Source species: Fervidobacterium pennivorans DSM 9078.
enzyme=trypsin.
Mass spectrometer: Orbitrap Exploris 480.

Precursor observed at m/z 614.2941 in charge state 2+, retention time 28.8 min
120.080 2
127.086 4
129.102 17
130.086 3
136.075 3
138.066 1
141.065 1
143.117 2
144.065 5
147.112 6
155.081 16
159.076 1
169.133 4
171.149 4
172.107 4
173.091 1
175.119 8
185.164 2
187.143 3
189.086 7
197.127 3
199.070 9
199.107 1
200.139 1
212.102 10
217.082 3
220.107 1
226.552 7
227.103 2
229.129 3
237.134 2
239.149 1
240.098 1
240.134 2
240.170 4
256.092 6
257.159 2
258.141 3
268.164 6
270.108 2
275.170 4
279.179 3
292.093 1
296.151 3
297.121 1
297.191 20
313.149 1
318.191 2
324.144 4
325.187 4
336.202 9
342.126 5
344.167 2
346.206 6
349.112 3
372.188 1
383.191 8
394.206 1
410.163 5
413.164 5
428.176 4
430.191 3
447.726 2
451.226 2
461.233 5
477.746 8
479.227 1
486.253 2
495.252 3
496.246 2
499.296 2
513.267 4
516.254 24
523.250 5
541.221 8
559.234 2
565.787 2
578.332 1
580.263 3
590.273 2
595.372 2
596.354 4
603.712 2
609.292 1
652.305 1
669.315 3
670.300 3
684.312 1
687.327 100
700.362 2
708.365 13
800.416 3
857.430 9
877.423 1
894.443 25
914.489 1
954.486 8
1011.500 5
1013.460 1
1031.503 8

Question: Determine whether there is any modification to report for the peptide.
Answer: No.

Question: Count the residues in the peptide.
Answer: 12 amino acid residues.

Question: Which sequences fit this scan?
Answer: DTGPGIPEDAQK
Match probability: 99%

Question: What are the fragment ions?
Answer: y6 at 687.327, y1-H2O at 129.102, int. GPG at 212.102, b2-H2O at 199.070, y8 at 857.430, int. PEDAQ at 541.221, y9 at 954.486, y9(2+) at 477.746, a2 at 189.086, b3-H2O at 256.092, y1 at 147.112, y3 at 346.206, int. PGI at 268.164, y4 at 461.233, int. PED at 342.126, int. PEDA at 413.164, b5-H2O at 410.163, y10 at 1011.500, b6-H2O at 523.250, b5 at 428.176, y2 at 275.170, int. GPGI at 325.187, y7 at 800.416, y6-NH3 at 670.300, b2 at 217.082, y1-NH3 at 130.086, y6-H2O at 669.315, y2-NH3 at 258.141, y5 at 590.273, y2-H2O at 257.159, y6(2+) at 344.167, int. TGPG at 313.149

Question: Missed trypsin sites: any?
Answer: No.

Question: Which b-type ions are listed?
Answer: b2 and b5.

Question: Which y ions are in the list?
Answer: y1, y2, y3, y4, y5, y6, y7, y8, y9 and y10.